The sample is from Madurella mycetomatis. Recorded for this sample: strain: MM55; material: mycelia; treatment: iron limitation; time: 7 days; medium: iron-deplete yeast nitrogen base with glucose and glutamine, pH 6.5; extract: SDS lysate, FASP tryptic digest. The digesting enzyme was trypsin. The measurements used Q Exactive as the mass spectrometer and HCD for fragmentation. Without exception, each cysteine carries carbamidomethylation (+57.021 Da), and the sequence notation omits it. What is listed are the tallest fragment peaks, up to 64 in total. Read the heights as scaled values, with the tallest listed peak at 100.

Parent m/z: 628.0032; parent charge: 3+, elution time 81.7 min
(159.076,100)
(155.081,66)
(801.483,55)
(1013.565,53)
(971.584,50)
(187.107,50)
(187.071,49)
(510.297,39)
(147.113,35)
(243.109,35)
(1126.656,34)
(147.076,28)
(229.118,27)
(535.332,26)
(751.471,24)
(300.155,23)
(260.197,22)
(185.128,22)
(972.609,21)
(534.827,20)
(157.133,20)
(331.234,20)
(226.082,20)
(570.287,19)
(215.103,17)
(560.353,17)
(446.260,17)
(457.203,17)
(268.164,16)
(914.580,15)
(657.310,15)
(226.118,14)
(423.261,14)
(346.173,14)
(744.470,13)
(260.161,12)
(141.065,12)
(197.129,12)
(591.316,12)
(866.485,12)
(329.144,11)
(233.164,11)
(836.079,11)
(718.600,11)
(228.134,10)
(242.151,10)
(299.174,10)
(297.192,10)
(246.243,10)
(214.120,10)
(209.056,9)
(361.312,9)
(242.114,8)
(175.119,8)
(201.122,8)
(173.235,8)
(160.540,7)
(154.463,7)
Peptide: DALDVNQIFDKISYLK, secure
Mods: none | Calculated monoisotopic mass: 1880.9884 Da | Matched intensity: 33% | Cleavages seen: 9 of 15 | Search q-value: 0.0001 | Source protein: Aminopeptidase (MMYC01_201659, A0A175WFB6) | Protein's organism: Madurella mycetomatis | Order not fixed by the main ion series: D1-A2, D4-Q7, F9-D10, K11-I12
Ions assigned:
| m/z | ion |
|---|---|
| 147.113 | y(1) |
| 159.076 | a(2) |
| 187.071 | b(2) |
| 260.197 | y(2) |
| 300.155 | b(3) |
| 329.144 | internal DVN |
| 423.261 | y(3) |
| 457.203 | internal DVNQ |
| 510.297 | y(4) |
| 751.471 | y(6) |
| 1013.565 | y(8) |
| 1126.656 | y(9) |